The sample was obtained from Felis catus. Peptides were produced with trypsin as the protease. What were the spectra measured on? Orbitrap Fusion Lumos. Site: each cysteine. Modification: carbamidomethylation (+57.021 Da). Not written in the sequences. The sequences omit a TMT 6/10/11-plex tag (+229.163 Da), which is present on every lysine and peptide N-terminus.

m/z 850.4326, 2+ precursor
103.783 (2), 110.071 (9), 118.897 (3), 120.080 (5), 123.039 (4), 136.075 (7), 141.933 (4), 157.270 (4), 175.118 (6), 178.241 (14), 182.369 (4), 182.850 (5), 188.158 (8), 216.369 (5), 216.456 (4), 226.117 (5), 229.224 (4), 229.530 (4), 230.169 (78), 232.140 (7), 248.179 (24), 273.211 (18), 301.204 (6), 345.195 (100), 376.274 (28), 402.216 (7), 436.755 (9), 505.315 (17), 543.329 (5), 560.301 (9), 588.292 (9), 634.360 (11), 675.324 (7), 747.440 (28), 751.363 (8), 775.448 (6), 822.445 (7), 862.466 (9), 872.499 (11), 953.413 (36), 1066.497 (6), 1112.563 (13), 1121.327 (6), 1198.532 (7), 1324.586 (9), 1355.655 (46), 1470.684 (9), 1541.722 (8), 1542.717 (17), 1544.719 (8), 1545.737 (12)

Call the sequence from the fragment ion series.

Precursor m/z = 850.4326, charge = 2+, neutral mass = 1698.851 Da.

Starting from water plus a proton (19.018), the y series reads from the C-terminus:
y1 376.274: +357.256 = K(+229.16)
y2 505.315: +129.041 = E
y3 634.360: +129.045 = E
y4 747.440: +113.080 = L/I
y5 862.466: +115.026 = D
y7 1112.563: +250.097 = a gap (could be S + Y, in either order)
y9 1355.655: +243.092 = a gap (could be D + Q, or E + N, or G + W, in either order)
Step from the final y ion to the whole peptide (MH+): 344.20 = a gap consistent with D, after taking off the terminal +229.16

From a start of one proton (1.007), the b ions read from the N-terminal end:
b1 345.195: +344.188 = a gap consistent with D, after taking off the terminal +229.16
b2 402.216: +57.021 = G
b3 588.292: +186.076 = W
b4 675.324: +87.032 = S
b6 953.413: +278.089 = a gap (could be D + Y, or F + M, or M + M(+15.99), in either order)
b7 1066.497: +113.084 = L/I
b9 1324.586: +258.089 = a gap consistent with E + E
Last b ion to MH+ minus water: 357.26 = K(+229.16)

Between the cleavages of b 675.324 and y 862.466, by the precursor mass: 163.08 = Y

What the steps support is <gap 344.188>GWSYDLEEK; they leave the rest open. Leu and Ile weigh the same, so both are written L.

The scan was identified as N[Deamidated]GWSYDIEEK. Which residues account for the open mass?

[TMT6plex]-N[Deamidated] accounts for the 344.188 gap (calc. 344.190).
Peptide mass: 1698.851 Da (calculated).

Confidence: 0.99
Fragment matches: 345.195 is b1, 230.169 is whole tag, 1355.655 is y9, 953.413 is b6, 747.440 is y4, 376.274 is y1, 505.315 is y2, 1112.563 is y7, 634.360 is y3, 1324.586 is b9, 588.292 is b3, 862.466 is y5, 560.301 is a3, 402.216 is b2, 136.075 is imm. Y, 675.324 is b4, 1066.497 is b7